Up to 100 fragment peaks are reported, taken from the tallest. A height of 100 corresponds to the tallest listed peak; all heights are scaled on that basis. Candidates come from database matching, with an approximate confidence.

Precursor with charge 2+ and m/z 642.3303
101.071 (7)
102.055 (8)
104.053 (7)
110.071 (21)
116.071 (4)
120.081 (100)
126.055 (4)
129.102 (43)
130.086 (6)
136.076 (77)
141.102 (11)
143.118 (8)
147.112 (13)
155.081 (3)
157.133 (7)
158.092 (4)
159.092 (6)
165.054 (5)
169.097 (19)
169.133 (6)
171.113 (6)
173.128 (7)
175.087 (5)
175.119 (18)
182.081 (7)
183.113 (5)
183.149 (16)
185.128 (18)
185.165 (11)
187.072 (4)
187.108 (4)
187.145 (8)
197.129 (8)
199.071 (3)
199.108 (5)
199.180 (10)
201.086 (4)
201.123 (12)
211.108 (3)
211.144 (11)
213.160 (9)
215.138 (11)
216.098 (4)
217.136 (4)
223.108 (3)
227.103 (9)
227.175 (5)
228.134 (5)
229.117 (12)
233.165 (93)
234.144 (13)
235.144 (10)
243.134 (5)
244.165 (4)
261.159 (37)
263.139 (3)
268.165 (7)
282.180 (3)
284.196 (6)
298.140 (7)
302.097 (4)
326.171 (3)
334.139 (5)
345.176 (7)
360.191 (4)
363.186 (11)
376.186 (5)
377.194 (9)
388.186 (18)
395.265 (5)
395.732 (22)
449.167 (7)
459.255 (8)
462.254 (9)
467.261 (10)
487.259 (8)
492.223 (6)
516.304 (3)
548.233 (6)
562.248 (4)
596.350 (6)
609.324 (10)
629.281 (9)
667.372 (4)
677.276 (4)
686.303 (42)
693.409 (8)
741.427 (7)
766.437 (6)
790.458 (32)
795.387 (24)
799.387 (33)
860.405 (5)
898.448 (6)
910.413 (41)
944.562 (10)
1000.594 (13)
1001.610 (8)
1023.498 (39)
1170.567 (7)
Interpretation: LFIDGQ(+0.98)FVESK
Confidence: 0.98
PTMs: deamidation on Q6; Precursor mass error: +1.2 ppm; Intensity explained: 39%; Cleavages seen: 9 of 10; Precursor neutral mass: 1282.646 Da; Order not fixed by the main ion series: G5-Q6
Peak assignments: [(120.081, "imm. F"), (233.165, "a2"), (129.102, "y1-H2O"), (910.413, "y8"), (1023.498, "y9"), (261.159, "b2"), (795.387, "y7"), (234.144, "y2"), (147.112, "y1"), (363.186, "y3"), (609.324, "y5"), (462.254, "y4"), (102.055, "imm. E"), (345.176, "y3-H2O"), (1170.567, "y10"), (449.167, "internal-DGQ(+0.98)F"), (130.086, "y1-NH3"), (376.186, "internal-FID"), (334.139, "internal-GQ(+0.98)F"), (302.097, "internal-DGQ(+0.98)")]

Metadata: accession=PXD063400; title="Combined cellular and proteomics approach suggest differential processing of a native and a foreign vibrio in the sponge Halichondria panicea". Sample conditions: organism: Halichondria panicea; material: dissociated sponge cells. The proteins were cleaved with trypsin. Data were collected with HCD fragmentation on Q Exactive Plus.